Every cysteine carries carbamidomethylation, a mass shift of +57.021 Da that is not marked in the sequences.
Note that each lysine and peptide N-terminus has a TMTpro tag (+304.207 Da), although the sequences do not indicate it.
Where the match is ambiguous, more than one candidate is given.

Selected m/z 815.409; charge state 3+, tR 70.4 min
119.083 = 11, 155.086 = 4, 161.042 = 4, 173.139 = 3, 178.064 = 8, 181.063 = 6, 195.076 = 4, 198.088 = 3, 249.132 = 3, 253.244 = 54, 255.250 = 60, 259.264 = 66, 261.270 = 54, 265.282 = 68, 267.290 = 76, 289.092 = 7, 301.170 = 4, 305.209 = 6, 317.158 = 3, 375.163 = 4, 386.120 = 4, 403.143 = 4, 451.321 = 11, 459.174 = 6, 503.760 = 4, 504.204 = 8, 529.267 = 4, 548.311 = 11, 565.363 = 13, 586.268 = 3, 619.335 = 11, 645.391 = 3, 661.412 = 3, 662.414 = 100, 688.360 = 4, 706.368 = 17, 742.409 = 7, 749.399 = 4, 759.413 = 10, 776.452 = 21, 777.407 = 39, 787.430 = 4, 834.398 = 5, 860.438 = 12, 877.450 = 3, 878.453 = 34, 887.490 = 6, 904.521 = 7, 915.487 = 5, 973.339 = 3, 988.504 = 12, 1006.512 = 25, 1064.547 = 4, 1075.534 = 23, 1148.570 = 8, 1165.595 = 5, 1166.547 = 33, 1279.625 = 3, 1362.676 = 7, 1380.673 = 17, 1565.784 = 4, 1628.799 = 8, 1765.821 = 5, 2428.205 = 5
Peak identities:
y1 451.321
y2 565.363
y3 662.414
y4 776.452
y5 904.521
y6 1064.547
y7 1165.595
b3 619.335
b4 706.368
b5 777.407
b6 878.453
b7 1006.512
b8 1166.547
b9 1279.625
b10 1380.673
y3-NH3 645.391
y5-NH3 887.490
y7-NH3 1148.570
b4-H2O 688.360
b6-H2O 860.438
b7-H2O 988.504
Best hit: NEASATQCITCQNPNK, high
PTMs: only the fixed ones; Molecular formula: C87[13C]14H168N26[15N]4O35S2; Calculated monoisotopic mass: 2443.2081 Da; Explained intensity: 40%; Bond coverage: 13 of 15

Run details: The biological material was derived from Cricetulus griseus. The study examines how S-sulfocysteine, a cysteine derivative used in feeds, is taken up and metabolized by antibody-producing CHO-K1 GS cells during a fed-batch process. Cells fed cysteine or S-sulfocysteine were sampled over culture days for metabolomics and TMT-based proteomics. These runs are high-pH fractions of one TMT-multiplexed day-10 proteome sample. The sample: run type: fraction series; strain: CHO-K1 GS; material: cells; extract: tryptic peptides, high pH reversed-phase fraction; fraction: fraction 2. Proteins were subjected to digestion with trypsin. Recorded on timsTOF Pro.